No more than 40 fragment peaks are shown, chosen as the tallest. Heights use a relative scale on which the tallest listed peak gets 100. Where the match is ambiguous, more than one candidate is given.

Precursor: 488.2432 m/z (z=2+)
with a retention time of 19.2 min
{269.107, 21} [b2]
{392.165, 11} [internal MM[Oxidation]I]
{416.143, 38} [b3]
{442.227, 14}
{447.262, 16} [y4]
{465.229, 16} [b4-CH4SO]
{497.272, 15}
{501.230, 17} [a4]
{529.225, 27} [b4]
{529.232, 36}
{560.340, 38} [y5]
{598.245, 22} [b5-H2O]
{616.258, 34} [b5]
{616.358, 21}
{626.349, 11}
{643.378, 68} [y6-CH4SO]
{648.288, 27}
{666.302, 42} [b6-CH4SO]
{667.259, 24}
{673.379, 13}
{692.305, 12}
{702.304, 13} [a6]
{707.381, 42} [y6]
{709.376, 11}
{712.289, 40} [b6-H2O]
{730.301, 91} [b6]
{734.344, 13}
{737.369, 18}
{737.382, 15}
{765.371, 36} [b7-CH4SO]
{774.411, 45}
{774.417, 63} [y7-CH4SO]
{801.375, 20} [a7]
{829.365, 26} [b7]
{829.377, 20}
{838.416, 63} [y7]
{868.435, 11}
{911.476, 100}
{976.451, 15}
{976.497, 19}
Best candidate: HMM[Oxidation]ISNVK 99%
PTMs: oxidation on M3 | Calculated mass: 974.4678 Da | Cleavages seen: 7 of 7

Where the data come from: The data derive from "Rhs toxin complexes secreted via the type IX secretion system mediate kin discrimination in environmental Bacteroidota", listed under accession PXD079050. Taxon: Chryseobacterium nematophagum. The study asks how Rhs toxin complexes (RtnA, RtnB, RtnC) of Chryseobacterium nematophagum are secreted and whether secretion depends on the type IX secretion system. Culture supernatant proteins (secretomes) from wild type and a T9SS mutant were compared by label-free proteomics, three replicates each. Experimental condition: material: culture supernatant (secreted proteins); time: overnight culture; extract: TCA precipitation. Protease used: trypsin. Measured on timsTOF HT.